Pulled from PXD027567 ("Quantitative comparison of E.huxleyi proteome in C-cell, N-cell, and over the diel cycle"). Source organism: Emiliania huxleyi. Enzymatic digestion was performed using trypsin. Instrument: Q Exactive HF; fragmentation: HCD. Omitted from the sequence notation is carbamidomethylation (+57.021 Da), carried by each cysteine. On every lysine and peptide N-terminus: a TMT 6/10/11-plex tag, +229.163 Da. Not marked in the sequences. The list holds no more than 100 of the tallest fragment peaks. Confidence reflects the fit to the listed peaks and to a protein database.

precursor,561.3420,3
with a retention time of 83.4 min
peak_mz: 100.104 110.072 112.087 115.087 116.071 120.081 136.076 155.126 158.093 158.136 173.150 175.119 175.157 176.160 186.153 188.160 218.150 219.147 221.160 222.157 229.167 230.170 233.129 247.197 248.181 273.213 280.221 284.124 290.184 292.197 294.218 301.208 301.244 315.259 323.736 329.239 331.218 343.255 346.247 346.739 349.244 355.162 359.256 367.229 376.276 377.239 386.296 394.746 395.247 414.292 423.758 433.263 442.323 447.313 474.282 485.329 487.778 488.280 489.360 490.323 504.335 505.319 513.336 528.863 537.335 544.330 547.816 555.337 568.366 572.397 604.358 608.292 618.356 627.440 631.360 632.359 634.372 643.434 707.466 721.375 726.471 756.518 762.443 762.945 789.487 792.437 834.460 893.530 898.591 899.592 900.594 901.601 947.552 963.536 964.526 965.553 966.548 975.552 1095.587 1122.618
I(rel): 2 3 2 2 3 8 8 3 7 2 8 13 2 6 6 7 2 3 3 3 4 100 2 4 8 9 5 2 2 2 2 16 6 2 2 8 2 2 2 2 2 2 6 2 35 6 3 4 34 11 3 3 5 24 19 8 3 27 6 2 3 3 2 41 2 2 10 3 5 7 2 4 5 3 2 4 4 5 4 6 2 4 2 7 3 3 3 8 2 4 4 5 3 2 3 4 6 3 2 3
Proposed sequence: KSDGEFLAK
Est. probability: 99%
Chemical formula: C68[13C]12H131N14[15N]3O21
Bonds covered: 7 of 8
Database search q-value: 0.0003
Order not fixed by the main ion series: S2-D3
Peak identities: 230.170 cleaved tag | 376.276 y1 | 395.247 b3^2+ | 488.280 b5^2+ | 447.313 y2 | 120.081 F immonium | 893.530 y6 | 618.356 b7^2+ | 707.466 y4 | 975.552 b5 | 789.487 b3 | 555.337 prec-H2O^3+ | 947.552 a5 | 423.758 b4^2+ | 1122.618 b6 | 294.218 b1^2+ | 1095.587 y8